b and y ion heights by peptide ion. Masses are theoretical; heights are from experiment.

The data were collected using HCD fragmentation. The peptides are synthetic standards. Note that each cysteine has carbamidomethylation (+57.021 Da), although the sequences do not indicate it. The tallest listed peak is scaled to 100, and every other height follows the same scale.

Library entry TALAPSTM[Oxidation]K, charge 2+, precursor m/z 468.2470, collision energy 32
    147.113=1% = y1
    173.092=78% = b2
    286.176=41% = b3
    290.144=34% = y5++
    294.148=9% = y2
    325.663=3% = y6++
    357.213=5% = b4
    395.196=10% = y3
    482.228=9% = y4
    579.281=100% = y5
    650.318=41% = y6
    763.402=29% = y7
    834.439=3% = y8

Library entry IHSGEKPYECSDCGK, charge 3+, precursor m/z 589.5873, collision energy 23
    251.150=45% = b2
    338.182=4% = b3
    364.165=7% = y3
    456.732=2% = b8++
    521.254=2% = b9++
    524.246=1% = b5
    558.210=5% = y9++
    566.224=1% = y5
    601.269=1% = b10++
    622.258=2% = y10++
    652.341=1% = b6
    702.298=7% = b12++
    715.290=9% = y12++
    726.255=2% = y6
    758.806=100% = y13++
    827.335=2% = y14++
    855.297=1% = y7
    1115.413=2% = y9

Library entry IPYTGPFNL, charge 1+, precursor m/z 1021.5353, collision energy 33
    211.144=41% = b2
    246.145=30% = y2
    374.207=19% = b3
    393.213=14% = y3
    475.255=35% = b4
    490.266=100% = y4
    532.277=22% = b5
    547.287=56% = y5
    629.329=3% = b6
    648.335=45% = y6
    776.398=13% = b7
    811.398=10% = y7
    890.441=46% = b8
    908.451=93% = y8

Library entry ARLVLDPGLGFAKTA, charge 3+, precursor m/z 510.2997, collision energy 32
    191.103=10% = y2
    228.146=2% = b2
    269.155=3% = y5++
    319.198=19% = y3
    334.708=5% = b6++
    341.230=2% = b3
    354.208=2% = y7++
    383.235=5% = b7++
    390.235=19% = y4
    411.745=9% = b8++
    431.245=16% = y9++
    440.298=15% = b4
    468.287=4% = b9++
    496.798=3% = b10++
    537.303=11% = y5
    553.382=13% = b5
    594.325=51% = y6
    668.409=100% = b6
    707.409=6% = y7
    720.422=2% = b14++
    764.430=9% = y8
    822.483=91% = b8
    861.483=4% = y9
    935.567=3% = b9
    992.589=4% = b10

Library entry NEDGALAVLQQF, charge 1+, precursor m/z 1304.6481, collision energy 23
    294.145=6% = y2
    422.203=7% = y3
    487.178=4% = b5
    535.287=11% = y4
    600.262=8% = b6
    634.356=22% = y5
    671.299=27% = b7
    705.393=22% = y6
    770.368=100% = b8
    818.477=12% = y7
    883.452=61% = b9
    889.514=2% = y8
    946.536=6% = y9
    1011.511=57% = b10
    1061.563=5% = y10
    1139.569=70% = b11
    1190.605=3% = y11

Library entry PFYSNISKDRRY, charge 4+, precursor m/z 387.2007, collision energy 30
    245.128=27% = b2
    247.645=18% = y3++
    275.484=2% = y6+++
    305.159=3% = y4++
    338.182=1% = y2
    369.206=11% = y5++
    408.192=15% = b3
    412.722=100% = y6++
    469.264=22% = y7++
    494.283=9% = y3
    495.224=7% = b4
    526.286=10% = y8++
    569.802=43% = y9++
    609.267=6% = b5
    651.333=16% = y10++

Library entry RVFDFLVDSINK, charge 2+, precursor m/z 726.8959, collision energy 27
    147.113=14% = y1
    261.156=71% = y2
    461.272=71% = y4
    518.272=57% = b4
    576.299=29% = y5
    778.425=29% = b6
    877.493=43% = b7
    935.520=43% = y8
    992.520=100% = b8
    1079.552=43% = b9
    1192.636=71% = b10
    1306.679=29% = b11

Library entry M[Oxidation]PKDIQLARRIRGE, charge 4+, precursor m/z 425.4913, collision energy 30
    181.095=9% = y3++
    245.095=2% = b2
    315.688=1% = y5++
    324.202=1% = y8+++
    366.888=4% = y9+++
    404.583=71% = y10+++
    429.257=3% = y7++
    442.925=100% = y11+++
    474.267=2% = y4
    485.623=50% = y12+++
    485.799=4% = y8++
    488.217=4% = b4
    517.974=64% = y13+++
    549.828=2% = y9++
    606.370=2% = y10++
    663.884=4% = y11++
    727.931=2% = y12++

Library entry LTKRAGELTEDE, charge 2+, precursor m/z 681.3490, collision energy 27
    148.060=9% = y1
    215.139=7% = b2
    263.087=26% = y2
    392.130=6% = y3
    435.264=3% = b8++
    485.788=11% = b9++
    493.178=8% = y4
    499.335=4% = b4
    550.309=40% = b10++
    570.372=2% = b5
    574.283=8% = y10++
    606.262=4% = y5
    607.822=100% = b11++
    624.807=9% = y11++
    627.394=2% = b6
    756.436=11% = b7
    869.520=15% = b8
    970.568=9% = b9
    1019.464=3% = y9
    1099.611=10% = b10
    1147.559=3% = y10
    1214.638=3% = b11

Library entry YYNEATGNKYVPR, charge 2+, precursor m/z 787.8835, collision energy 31
    175.119=21% = y1
    272.172=100% = y2
    327.134=42% = b2
    371.240=37% = y3
    441.177=32% = b3
    467.759=11% = y8++
    503.277=21% = y9++
    534.303=37% = y4
    567.799=16% = y10++
    570.219=21% = b4
    624.820=68% = y11++
    641.257=5% = b5
    662.398=16% = y5
    706.352=42% = y12++
    776.441=11% = y6
    833.463=68% = y7
    934.510=95% = y8
    1005.548=84% = y9
    1134.590=32% = y10
    1204.527=11% = b10
    1248.633=63% = y11
    1303.595=11% = b11

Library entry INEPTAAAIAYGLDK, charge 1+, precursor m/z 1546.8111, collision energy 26
    432.245=10% = y4
    595.309=40% = y5
    626.314=11% = b6
    666.346=100% = y6
    697.352=22% = b7
    768.389=59% = b8
    779.430=52% = y7
    850.467=52% = y8
    881.473=49% = b9
    921.504=38% = y9
    952.510=52% = b10
    992.541=19% = y10
    1115.573=42% = b11
    1172.595=25% = b12
    1190.642=85% = y12
    1285.679=30% = b13
    1319.684=23% = y13
    1400.706=21% = b14